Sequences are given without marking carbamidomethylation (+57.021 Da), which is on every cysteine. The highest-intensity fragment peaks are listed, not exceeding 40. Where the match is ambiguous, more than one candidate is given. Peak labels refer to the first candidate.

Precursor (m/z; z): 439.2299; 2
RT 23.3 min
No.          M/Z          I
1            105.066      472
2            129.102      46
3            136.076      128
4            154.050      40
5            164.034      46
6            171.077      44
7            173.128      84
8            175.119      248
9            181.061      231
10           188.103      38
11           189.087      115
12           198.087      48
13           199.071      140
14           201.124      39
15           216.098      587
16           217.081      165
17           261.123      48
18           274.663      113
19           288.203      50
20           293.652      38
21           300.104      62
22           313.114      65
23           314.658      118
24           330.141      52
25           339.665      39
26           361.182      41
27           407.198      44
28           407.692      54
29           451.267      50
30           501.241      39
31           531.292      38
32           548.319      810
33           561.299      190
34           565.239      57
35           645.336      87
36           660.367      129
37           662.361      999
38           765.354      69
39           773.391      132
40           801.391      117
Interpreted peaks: 175.119 (y1 +R), 288.203 (y2 +L), 451.267 (y3 +Y), 548.319 (y4 +P), 274.663 (y4++), 662.361 (y5 +N), 216.098 (b2 +SQ), 330.141 (b3 +N), 531.292 (y4-NH3), 645.336 (y5-NH3), 773.391 (y6-NH3), 198.087 (b2-H2O), 199.071 (b2-NH3), 313.114 (b3-NH3), 188.103 (a2), 261.123 (PY internal), 136.076 (Imm-Y)
Best match: SQNPYLR - near certain
Mods: none
Formula: C38H60N12O12
Theoretical neutral mass: 876.4454 Da
Share of listed intensity explained: 61%
Backbone bonds with an ion: 5 of 6
Protein: 60S ribosomal protein L18, putative (BN1205_007800, B6KV50)
Position in protein: 21-27
Taxon: Toxoplasma gondii
Observed mass: 876.445 Da
Order not fixed by the main ion series: S1-Q2

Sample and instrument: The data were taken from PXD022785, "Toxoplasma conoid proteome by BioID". The sample comes from Toxoplasma gondii RH. Sample conditions: strain: RH Δku80 TATi; material: tachyzoites; treatment: biotin; dose: 150 µM; time: 24 h; medium: ED1 medium in human foreskin fibroblasts; extract: streptavidin pulldown. The digest was prepared with trypsin. Run on Q Exactive.